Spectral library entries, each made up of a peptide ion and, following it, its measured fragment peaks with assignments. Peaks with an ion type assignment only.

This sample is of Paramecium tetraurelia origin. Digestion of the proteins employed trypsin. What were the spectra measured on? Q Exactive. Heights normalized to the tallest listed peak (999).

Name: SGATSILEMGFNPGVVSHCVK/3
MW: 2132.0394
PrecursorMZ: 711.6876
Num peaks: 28
104.054 123 Imm-M
110.072 77 Imm-H
120.081 329 Imm-F
129.103 343 y1-H2O
145.061 217 b2
147.114 102 y1
155.082 58 internal-PG
215.138 53 internal-LE-CO
216.099 181 b3
227.176 52 internal-IL
243.135 139 internal-LE
299.135 94 b4-H2O
317.146 82 b4
349.187 59 y3
386.168 98 b5-H2O
427.177 69 internal-VSHC
450.183 53 internal-MGFN
463.250 255 y9 2+
486.251 69 y4
499.250 127 b6-H2O
573.284 216 y5
672.349 273 y6
687.831 97 y13 2+
771.420 65 y7
828.442 174 y8
925.493 999 y9
1039.540 199 y10
1243.625 197 y12
Conf.: confident